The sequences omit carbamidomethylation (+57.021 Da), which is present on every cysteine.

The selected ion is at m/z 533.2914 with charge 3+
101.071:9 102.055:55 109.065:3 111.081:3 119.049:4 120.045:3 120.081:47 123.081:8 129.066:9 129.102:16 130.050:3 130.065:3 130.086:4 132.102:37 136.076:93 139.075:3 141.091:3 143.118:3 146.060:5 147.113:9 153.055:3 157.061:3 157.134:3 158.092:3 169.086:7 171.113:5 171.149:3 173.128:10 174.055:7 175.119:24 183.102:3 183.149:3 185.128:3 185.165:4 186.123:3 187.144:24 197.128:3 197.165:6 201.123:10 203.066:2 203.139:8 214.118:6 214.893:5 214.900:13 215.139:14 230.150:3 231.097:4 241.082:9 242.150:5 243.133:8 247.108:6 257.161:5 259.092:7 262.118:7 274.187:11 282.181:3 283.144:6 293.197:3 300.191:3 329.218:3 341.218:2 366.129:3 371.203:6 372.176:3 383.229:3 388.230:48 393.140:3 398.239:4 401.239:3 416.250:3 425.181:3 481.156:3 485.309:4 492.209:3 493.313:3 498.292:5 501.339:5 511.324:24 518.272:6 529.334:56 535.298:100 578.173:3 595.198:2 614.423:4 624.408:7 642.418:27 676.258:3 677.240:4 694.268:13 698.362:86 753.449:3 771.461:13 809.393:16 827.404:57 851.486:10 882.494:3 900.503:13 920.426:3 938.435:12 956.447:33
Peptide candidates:
#1 KTVSLLEEYFNVR (prob. 0.99)
Chemical formula: C73H116N18O22
Calculated mass: 1596.8512 Da
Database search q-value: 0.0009
Neutral mass: 1596.852 Da
Residues the ladder does not order: K1-T2
Fragment annotation: 175.119 [y1]; 274.187 [y2]; 388.230 [y3]; 535.298 [y4]; 698.362 [y5]; 827.404 [y6]; 956.447 [y7]; 230.150 [b2]; 329.218 [b3]; 416.250 [b4]; 529.334 [b5]; 642.418 [b6]; 771.461 [b7]; 900.503 [b8]; 158.092 [y1-NH3]; 257.161 [y2-NH3]; 371.203 [y3-NH3]; 518.272 [y4-NH3]; 809.393 [y6-H2O]; 938.435 [y7-H2O]; 398.239 [b4-H2O]; 511.324 [b5-H2O]; 624.408 [b6-H2O]; 753.449 [b7-H2O]; 882.494 [b8-H2O]; 501.339 [a5]; 614.423 [a6]; 173.128 [internal-TV-CO]; 186.123 [internal-NV-CO]; 201.123 [internal-TV]; 214.118 [internal-NV]; 215.139 [internal-LE-CO]; 231.097 [internal-EE-CO]; 241.082 [internal-EE-H2O]; 243.133 [internal-LE]; 259.092 [internal-EE]; 262.118 [internal-FN]; 282.181 [internal-VSL-H2O]; 300.191 [internal-VSL]; 372.176 [internal-LEE]; 401.239 [internal-TVSL]; 425.181 [internal-YFN]; 102.055 [immonium E]; 120.081 [immonium F]; 136.076 [immonium Y]

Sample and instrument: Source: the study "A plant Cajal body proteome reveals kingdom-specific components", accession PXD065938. Organism of origin: Nicotiana benthamiana. Sample conditions: material: leaf; extract: streptavidin-enriched biotinylated proteins; treatment: biotin labelling; method: Q Exactive HF, top7; pooled peak list. Peptides were generated by digestion with trypsin. Fragment m/z values are singly charged equivalents where a charge could be assigned, and as recorded otherwise.